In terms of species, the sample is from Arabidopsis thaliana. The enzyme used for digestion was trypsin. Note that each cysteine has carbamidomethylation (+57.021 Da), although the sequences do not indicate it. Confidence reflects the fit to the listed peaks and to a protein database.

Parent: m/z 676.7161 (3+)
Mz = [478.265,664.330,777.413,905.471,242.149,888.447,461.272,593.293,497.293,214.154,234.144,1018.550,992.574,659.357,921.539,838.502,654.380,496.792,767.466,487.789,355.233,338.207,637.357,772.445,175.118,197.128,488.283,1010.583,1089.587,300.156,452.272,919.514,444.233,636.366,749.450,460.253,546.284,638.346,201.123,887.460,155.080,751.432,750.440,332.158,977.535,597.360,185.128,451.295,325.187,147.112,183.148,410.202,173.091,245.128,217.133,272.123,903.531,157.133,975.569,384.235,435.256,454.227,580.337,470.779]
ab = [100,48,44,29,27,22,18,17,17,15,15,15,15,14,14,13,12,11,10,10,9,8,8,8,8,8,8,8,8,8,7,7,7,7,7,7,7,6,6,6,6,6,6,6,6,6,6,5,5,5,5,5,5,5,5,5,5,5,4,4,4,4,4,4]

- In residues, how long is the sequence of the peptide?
  Length: 19 residues.

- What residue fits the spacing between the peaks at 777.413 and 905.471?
  A difference of 128.058 is observed; it matches glutamine (Q), residue mass 128.059.

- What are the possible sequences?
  {"QILLEGLATALQLADPFSK": 0.99}

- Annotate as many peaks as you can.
  478.265 [y4] | 664.330 [y6] | 777.413 [y7] | 905.471 [y8] | 242.149 [b2] | 888.447 [y8-NH3] | 593.293 [y5] | 214.154 [a2] | 234.144 [y2] | 1018.550 [y9] | 992.574 [b10-H2O] | 921.539 [b9-H2O] | 838.502 [b8] | 654.380 [b6] | 767.466 [b7] | 355.233 [b3] | 338.207 [b3-NH3] | 637.357 [b6-NH3] | 1010.583 [b10] | 1089.587 [y10] | 300.156 [int LEG] | 444.233 [y8-H2O 2+] | 636.366 [b6-H2O] | 749.450 [b7-H2O] | 460.253 [y4-H2O] | 887.460 [y8-H2O] | 155.080 [int AT-H2O] | 750.440 [b7-NH3] | 332.158 [int PFS] | 597.360 [b5] | 185.128 [int LA] | 451.295 [b4-NH3] | 147.112 [y1] | 173.091 [int AT] | 245.128 [int PF] | 217.133 [int PF-CO] | 157.133 [int LA-CO] | 580.337 [b5-NH3]

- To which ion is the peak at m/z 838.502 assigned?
  The identity of the m/z 838.502 peak is b8: the first 8 residues (QILLEGLA), charge 1+.

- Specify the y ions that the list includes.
  y1, y2, y4, y5, y6, y7, y8, y9 and y10.

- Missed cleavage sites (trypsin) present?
  Missed cleavages: none.